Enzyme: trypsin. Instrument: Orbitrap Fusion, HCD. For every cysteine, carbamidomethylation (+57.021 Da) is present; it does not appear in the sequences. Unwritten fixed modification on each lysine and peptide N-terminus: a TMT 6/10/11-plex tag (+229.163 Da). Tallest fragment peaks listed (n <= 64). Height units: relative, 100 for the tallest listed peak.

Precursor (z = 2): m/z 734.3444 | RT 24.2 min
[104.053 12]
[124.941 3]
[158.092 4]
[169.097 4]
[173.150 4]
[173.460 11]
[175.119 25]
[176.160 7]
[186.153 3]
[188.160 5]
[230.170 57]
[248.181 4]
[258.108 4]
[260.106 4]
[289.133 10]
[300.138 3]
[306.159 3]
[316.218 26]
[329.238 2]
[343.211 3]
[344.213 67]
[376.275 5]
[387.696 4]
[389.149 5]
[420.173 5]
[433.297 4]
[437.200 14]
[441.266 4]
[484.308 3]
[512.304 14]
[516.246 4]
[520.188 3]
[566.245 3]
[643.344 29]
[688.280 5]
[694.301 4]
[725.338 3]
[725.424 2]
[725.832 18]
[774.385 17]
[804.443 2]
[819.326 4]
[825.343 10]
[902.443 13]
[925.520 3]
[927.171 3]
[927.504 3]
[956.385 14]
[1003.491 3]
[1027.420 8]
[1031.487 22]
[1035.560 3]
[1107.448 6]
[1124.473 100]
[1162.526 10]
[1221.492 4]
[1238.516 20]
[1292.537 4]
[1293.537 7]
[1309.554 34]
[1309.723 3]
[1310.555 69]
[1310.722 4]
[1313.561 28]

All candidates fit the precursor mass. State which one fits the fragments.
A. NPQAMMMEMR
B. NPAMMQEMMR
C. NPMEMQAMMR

B
In terms of matched b and y ions, the counts are 9 for A, 17 for B and 9 for C.

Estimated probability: 0.99
Fragment matches:
m/z 175.119: y1
m/z 306.159: y2
m/z 437.200: y3
m/z 566.245: y4
m/z 694.301: y5
m/z 825.343: y6
m/z 956.385: y7
m/z 1027.420: y8
m/z 1124.473: y9
m/z 344.213: b1
m/z 441.266: b2
m/z 512.304: b3
m/z 643.344: b4
m/z 774.385: b5
m/z 902.443: b6
m/z 1031.487: b7
m/z 1162.526: b8
m/z 158.092: y1-NH3
m/z 289.133: y2-NH3
m/z 420.173: y3-NH3
m/z 1107.448: y9-NH3
m/z 316.218: a1
m/z 484.308: a3
m/z 1003.491: a7
m/z 725.338: precursor-H2O(2+)
m/z 725.832: precursor-NH3(2+)
m/z 169.097: internal PA
m/z 258.108: internal QE
m/z 260.106: internal MQ
m/z 300.138: internal PAM
m/z 389.149: internal MQE
m/z 520.188: internal MMQE
m/z 688.280: internal PAMMQE
m/z 104.053: immonium M
m/z 230.170: cleaved tag